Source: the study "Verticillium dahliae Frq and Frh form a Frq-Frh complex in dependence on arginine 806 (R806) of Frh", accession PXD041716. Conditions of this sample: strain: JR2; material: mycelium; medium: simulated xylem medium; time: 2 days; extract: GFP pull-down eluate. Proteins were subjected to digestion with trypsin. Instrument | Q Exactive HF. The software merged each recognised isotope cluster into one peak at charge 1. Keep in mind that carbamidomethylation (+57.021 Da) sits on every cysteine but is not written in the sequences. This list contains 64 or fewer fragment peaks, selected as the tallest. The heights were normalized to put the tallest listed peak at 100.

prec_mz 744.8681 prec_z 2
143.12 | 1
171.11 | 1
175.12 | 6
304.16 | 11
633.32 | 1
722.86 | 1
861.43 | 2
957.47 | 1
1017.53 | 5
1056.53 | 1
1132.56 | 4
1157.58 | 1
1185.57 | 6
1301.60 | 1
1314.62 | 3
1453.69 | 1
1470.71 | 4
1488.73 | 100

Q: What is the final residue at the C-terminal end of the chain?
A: R, that is, arginine.

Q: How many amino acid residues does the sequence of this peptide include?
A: 13 amino acid residues.

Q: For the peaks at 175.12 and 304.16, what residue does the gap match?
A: The interval measures 129.04 and matches glutamate (E), residue mass 129.04.

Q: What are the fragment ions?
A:
175.12	y1 +R
304.16	y2 +E
633.32	y5 +TVE
861.43	y7 +DL
1017.53	y8 +R
1132.56	y9 +D
171.11	b2 +VA
957.47	b9
1056.53	b10 +V
1185.57	b11 +E
1314.62	b12 +E
1301.60	y11-NH3
143.12	a2
1157.58	a11
1488.73	p

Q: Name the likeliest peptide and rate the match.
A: VAGEDRDLTVEER (99%)